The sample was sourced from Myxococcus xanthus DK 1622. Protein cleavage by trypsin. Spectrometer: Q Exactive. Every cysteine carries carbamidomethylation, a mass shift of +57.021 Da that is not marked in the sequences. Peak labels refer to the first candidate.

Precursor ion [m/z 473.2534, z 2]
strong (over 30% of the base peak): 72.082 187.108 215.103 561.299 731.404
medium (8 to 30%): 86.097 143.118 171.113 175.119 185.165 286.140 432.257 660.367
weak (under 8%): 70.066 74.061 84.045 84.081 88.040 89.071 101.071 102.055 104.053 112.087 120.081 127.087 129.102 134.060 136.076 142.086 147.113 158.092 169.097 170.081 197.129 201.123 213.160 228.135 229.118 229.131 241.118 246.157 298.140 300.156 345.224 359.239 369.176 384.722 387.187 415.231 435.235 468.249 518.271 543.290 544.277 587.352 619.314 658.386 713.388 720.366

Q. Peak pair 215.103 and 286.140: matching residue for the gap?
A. Gap 71.037: alanine (A), residue mass 71.037.

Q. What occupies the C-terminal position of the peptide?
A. Arginine, i.e. R.

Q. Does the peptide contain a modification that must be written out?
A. Modifications to report: none.

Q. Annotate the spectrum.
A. 175.119 is y1, 246.157 is y2, 345.224 is y3, 432.257 is y4, 561.299 is y5, 660.367 is y6, 731.404 is y7, 215.103 is b2, 286.140 is b3, 158.092 is y1-NH3, 229.131 is y2-NH3, 415.231 is y4-NH3, 543.290 is y5-H2O, 544.277 is y5-NH3, 713.388 is y7-H2O, 88.040 is a1, 187.108 is a2, 143.118 is int(VA-CO), 171.113 is int(VA), 201.123 is int(VE-CO), 229.118 is int(VE), 300.156 is int(AVE), 387.187 is int(AVES), 72.082 is Imm-V, 84.045 is Imm-E-H2O, 102.055 is Imm-E, 112.087 is Imm-R-NH3

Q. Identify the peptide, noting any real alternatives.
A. DVAVESVAR 0.99

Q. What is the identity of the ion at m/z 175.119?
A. The peak at m/z 175.119 is the ion y1, which here means the last residue (R), charge 1+.

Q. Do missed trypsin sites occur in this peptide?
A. Zero.

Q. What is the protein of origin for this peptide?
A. Transporter, MotA/TolQ/ExbB proton channel family (MXAN_1448, Q1DCB8), residues 98 to 106.